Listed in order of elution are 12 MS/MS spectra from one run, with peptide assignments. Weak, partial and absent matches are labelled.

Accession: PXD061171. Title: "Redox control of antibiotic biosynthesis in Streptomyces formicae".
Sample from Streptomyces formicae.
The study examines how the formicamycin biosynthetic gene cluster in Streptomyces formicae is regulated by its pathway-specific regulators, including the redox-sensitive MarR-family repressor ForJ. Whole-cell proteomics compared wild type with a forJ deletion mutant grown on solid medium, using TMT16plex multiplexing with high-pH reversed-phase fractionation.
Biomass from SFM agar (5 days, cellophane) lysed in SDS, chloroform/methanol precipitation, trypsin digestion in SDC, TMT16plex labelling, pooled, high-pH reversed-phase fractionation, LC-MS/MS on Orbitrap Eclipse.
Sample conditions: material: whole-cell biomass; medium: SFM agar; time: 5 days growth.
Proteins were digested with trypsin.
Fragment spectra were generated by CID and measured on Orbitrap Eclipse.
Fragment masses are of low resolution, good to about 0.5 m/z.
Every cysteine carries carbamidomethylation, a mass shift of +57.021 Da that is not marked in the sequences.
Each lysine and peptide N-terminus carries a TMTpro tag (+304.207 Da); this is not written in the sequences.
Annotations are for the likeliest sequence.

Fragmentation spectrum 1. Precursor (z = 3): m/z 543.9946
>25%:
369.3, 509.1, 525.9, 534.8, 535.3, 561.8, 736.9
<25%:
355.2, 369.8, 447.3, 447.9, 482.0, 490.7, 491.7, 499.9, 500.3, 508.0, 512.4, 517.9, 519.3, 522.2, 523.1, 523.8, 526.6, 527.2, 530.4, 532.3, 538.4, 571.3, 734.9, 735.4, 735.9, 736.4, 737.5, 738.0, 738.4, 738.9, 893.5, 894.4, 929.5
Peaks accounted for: b1 2+ = 369.3, y9 2+ = 447.3, b4 2+ = 530.4, y6 = 571.3, b1 = 737.5, y9 = 893.5, y9 isotope = 894.4
Peptide matches:
1) KPPQPQGGGR: weak, 60%
2) something else: weak, 40%

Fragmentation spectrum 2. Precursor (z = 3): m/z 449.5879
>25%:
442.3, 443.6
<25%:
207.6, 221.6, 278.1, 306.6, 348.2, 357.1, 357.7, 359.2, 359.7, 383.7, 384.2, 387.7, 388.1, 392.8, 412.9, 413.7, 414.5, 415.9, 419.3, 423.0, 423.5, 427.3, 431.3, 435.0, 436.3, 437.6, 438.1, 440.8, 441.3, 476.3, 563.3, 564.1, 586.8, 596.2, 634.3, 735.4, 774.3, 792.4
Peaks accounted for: b1 2+ = 221.6, b2 2+ = 278.1, b3 2+ = 306.6, b4 2+ = 357.1, y7-H2O 2+ = 359.2, b5-H2O 2+ = 383.7, y8-H2O 2+ = 387.7, b5 2+ = 392.8, y3 = 419.3, b6-H2O 2+ = 427.3, b6 2+ = 436.3, b1 = 442.3, parent-H2O 3+ = 443.6, y4 = 476.3, y5 = 563.3, b9 2+ = 586.8, y6 = 634.3, y7 = 735.4, y8-H2O = 774.3, y8 = 792.4
Peptide matches:
1) HIGTASGPFR: very strong, 99%

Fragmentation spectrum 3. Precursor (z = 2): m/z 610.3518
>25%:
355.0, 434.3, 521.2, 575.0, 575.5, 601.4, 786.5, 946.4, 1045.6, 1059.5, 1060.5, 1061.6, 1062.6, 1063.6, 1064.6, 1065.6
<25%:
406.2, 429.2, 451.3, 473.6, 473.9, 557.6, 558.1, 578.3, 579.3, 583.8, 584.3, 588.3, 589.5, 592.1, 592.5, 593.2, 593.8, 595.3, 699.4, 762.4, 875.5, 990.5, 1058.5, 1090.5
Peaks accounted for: a1 = 406.2, b1 = 434.3, b7 2+ = 473.9, b2 = 521.2, parent-H2O 2+ = 601.4, y7 = 699.4, b5 = 762.4, y8 = 786.5, b6 = 875.5, b7 = 946.4, b8 = 1045.6
Peptide matches:
1) ESPGSLAVR: very strong, 99%

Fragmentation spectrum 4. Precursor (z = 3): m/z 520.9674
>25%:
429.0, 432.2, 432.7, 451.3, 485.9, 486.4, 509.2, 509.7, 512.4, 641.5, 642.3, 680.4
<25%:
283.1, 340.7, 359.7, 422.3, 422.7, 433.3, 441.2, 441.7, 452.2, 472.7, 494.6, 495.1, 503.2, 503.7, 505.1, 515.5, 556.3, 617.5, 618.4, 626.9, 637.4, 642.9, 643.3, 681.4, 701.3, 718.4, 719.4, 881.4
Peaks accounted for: y3 2+ = 340.7, b4 2+ = 359.7, y4 2+ = 422.3, b5-H2O 2+ = 432.2, b5 2+ = 441.2, y1 = 451.3, y1 isotope = 452.2, y5 2+ = 472.7, b3 = 617.5, y3 = 680.4, y3 isotope = 681.4, b4 = 718.4, b5 = 881.4
Peptide matches:
1) AIQTYDNK: strong, 90%

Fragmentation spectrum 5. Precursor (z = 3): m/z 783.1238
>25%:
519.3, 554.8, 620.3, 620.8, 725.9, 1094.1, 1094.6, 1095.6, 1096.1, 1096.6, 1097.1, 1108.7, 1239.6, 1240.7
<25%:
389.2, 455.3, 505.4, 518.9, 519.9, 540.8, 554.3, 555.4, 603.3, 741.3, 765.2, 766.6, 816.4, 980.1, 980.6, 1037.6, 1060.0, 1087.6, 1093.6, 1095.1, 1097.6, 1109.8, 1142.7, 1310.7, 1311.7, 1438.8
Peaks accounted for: y3 = 389.2, b3 2+ = 455.3, b4 2+ = 519.3, b5 2+ = 554.8, b6 2+ = 603.3, y11 2+ = 620.3, b9 2+ = 766.6, y7 = 816.4, b13 2+ = 980.1, b4 = 1037.6, b15 2+ = 1087.6, b5 = 1108.7, b5 isotope = 1109.8, y10 = 1142.7, y11 = 1239.6, y11 isotope = 1240.7, y12 = 1310.7, y12 isotope = 1311.7, y13 = 1438.8
Peptide matches:
1) KTAQAPPTQAQLDTLR: strong, 90%

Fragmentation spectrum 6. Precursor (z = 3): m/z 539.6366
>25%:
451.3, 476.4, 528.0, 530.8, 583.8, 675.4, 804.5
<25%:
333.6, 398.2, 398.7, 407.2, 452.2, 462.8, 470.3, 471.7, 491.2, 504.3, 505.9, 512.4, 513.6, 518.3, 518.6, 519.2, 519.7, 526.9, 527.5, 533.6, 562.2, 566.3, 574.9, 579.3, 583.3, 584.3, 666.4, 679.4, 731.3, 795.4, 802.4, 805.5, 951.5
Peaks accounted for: y3 2+ = 333.6, y4 2+ = 407.2, y1 = 451.3, y1 isotope = 452.2, y5-H2O 2+ = 462.8, y5 2+ = 471.7, b5 2+ = 476.4, b1 = 491.2, y6 2+ = 528.0, parent-H2O 3+ = 533.6, b7-H2O 2+ = 574.9, y2 = 579.3, b7 2+ = 583.8, y3 = 666.4, b3 = 675.4, y4-H2O = 795.4, b4 = 804.5, b4 isotope = 805.5, b5 = 951.5
Peptide matches:
1) WALEM(ox)SQK: very strong, 99%

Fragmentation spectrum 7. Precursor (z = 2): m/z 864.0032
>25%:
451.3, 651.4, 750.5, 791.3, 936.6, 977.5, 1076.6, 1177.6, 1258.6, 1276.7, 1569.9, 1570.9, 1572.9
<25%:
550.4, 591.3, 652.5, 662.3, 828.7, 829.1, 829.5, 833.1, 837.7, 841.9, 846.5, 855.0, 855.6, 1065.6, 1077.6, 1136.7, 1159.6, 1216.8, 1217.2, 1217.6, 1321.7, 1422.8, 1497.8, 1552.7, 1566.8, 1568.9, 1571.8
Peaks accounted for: y1 = 451.3, y2 = 550.4, b3 = 591.3, y3 = 651.4, y3 isotope = 652.5, b4 = 662.3, y4 = 750.5, b5 = 791.3, parent-H2O 2+ = 855.0, y5 = 936.6, b6 = 977.5, y6 = 1065.6, b7 = 1076.6, b7 isotope = 1077.6, y7 = 1136.7, b8-H2O = 1159.6, b8 = 1177.6, b9-H2O = 1258.6, b9 = 1276.7, y9 = 1321.7
Peptide matches:
1) TGQAEWVTVK: very strong, 99%

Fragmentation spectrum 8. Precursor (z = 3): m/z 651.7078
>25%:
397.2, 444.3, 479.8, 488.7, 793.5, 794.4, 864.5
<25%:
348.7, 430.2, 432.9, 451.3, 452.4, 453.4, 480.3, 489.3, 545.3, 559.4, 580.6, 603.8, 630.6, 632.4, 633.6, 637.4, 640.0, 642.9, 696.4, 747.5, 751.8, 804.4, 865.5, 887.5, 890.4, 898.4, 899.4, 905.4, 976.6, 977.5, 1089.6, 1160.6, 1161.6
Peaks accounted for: y6 2+ = 348.7, y4 = 430.2, y8 2+ = 432.9, b6 2+ = 453.4, y9-H2O 2+ = 480.3, y9 2+ = 489.3, b8 2+ = 545.3, y5 = 559.4, y12 2+ = 603.8, b3 = 632.4, y6 = 696.4, b4 = 747.5, y7 = 793.5, y7 isotope = 794.4, b5 = 804.4, y8 = 864.5, y8 isotope = 865.5, b6-H2O = 887.5, b6 = 905.4, b7 = 976.6, b8 = 1089.6, b9 = 1160.6, b9 isotope = 1161.6
Peptide matches:
1) LTLDGTALAPHEAAIR: very strong, 99%

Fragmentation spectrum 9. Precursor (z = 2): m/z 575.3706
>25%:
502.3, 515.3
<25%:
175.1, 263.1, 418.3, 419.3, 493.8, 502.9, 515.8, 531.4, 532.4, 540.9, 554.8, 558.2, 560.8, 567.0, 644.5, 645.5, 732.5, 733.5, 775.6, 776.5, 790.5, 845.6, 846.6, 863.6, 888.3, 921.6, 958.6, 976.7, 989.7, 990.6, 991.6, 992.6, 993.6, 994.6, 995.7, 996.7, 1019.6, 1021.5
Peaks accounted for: y1 = 175.1, b1 = 418.3, b1 isotope = 419.3, b3 = 644.5, b4 = 775.6, b6-NH3 = 958.6
Peptide matches:
1) LLIMSLR: strong, 90%

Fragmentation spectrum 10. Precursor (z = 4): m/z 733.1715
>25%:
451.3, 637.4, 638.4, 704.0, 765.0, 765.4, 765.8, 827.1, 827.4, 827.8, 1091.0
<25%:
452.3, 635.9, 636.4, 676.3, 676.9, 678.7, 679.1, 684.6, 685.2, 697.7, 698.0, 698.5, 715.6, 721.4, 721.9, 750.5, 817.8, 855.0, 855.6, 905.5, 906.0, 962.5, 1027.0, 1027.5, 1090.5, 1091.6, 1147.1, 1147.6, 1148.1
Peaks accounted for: y1 = 451.3, y1 isotope = 452.3, y2 = 637.4, y2 isotope = 638.4, b10 2+ = 676.3, y3 = 750.5, b14 2+ = 855.0, b15 2+ = 905.5, b16 2+ = 962.5, b19 2+ = 1091.0, b20 2+ = 1147.6
Peptide matches:
1) APVLDLSTLHVGSNTLEGALWK: strong, 90%

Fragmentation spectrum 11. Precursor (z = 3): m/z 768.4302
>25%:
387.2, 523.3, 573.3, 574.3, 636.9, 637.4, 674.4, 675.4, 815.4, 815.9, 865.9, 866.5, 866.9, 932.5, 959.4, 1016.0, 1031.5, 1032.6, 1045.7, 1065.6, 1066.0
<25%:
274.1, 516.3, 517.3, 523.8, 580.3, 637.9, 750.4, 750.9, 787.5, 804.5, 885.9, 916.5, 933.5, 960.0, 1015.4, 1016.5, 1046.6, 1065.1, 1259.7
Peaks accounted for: y2 = 274.1, y3 = 387.2, y4 = 516.3, b7 2+ = 523.3, y5 = 573.3, y5 isotope = 574.3, b9 2+ = 636.9, y6 = 674.4, y6 isotope = 675.4, y13 2+ = 750.4, y7 = 787.5, b5 = 804.5, b12 2+ = 815.9, b13 2+ = 866.5, y8 = 916.5, b6 = 932.5, b6 isotope = 933.5, b15 2+ = 959.4, b16 2+ = 1016.0, y9 = 1031.5, b7 = 1045.7, b7 isotope = 1046.6, b17 2+ = 1065.6
Peptide matches:
1) LVDTAQLNLDEITGELVR: very strong, 99%

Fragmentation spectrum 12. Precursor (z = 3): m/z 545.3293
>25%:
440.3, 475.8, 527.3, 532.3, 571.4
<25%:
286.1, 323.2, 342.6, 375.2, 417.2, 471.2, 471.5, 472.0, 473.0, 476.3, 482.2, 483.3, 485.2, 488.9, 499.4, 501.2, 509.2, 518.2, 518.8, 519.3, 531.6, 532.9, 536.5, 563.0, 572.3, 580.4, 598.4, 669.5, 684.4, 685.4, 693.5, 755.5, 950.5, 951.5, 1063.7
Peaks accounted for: y5 2+ = 286.1, y6 2+ = 342.6, y3 = 375.2, b4 2+ = 440.3, y8 2+ = 471.5, b5 2+ = 475.8, y9-H2O 2+ = 518.8, b6 2+ = 532.3, y5 = 571.4, y5 isotope = 572.3, b2 = 580.4, y6 = 684.4, y6 isotope = 685.4, b3 = 693.5, y7 = 755.5, b5 = 950.5, b5 isotope = 951.5, b6 = 1063.7
Peptide matches:
1) FQLWAIPVSLR: very strong, 99%